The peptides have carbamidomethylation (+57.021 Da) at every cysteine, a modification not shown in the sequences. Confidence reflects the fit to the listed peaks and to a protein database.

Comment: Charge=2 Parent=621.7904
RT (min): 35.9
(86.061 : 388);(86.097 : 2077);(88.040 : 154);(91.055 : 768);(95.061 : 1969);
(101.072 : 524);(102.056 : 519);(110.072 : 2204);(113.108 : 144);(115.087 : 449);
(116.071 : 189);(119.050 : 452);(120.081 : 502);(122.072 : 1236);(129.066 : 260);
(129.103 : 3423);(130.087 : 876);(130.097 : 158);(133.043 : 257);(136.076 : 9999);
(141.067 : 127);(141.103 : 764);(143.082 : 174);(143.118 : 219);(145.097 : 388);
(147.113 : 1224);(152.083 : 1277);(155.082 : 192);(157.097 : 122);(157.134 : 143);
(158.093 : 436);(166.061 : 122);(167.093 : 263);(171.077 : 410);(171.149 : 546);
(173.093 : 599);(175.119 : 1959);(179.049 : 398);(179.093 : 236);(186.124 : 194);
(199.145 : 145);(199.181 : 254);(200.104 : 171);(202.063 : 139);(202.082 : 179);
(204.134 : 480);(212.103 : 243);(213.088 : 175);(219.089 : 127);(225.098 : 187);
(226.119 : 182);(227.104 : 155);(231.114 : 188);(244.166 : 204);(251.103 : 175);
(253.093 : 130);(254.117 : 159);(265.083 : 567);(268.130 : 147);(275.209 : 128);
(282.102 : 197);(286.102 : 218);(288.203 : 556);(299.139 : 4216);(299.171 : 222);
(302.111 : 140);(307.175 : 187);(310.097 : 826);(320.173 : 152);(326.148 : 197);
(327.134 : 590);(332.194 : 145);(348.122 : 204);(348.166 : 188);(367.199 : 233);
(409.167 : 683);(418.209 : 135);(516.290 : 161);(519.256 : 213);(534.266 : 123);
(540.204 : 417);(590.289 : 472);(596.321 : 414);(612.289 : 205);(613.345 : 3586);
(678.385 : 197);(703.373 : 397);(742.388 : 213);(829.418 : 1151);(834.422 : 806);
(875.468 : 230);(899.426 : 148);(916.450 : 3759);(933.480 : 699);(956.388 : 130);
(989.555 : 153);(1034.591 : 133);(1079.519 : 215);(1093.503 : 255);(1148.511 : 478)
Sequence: YYSSEPNNLR (99%)
Molecular formula: C54H79N15O19
Calculated mass: 1241.5677 Da
Matched intensity: 48%
Protein: Band 4.1-like protein 4B (EPB41L4B, Q9H329)
Position in protein: 164-173
Organism: Homo sapiens
Neutral mass: 1241.566 Da
Peak identities:
86.097,Imm-L/I
102.056,Imm-E
136.076,Imm-Y
158.093,y1-NH3
175.119,y1
212.103,int(PN)
227.104,int(EP)
251.103,int(YS)
288.203,y2
299.139,a2
307.175,y5²⁺
326.148,int(PNN)
327.134,b2
516.290,y4
596.321,y5-NH3
613.345,y5
742.388,y6
829.418,y7
899.426,y8-NH3
916.450,y8
1079.519,y9

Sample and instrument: Derived from Homo sapiens. The sample: material: colon mucosa biopsy (sigmoid); clinical group: healthy control; method: nanoLC C18, Q Exactive Plus, positive DDA, label-free. enzyme=trypsin. Fragmentation type: HCD.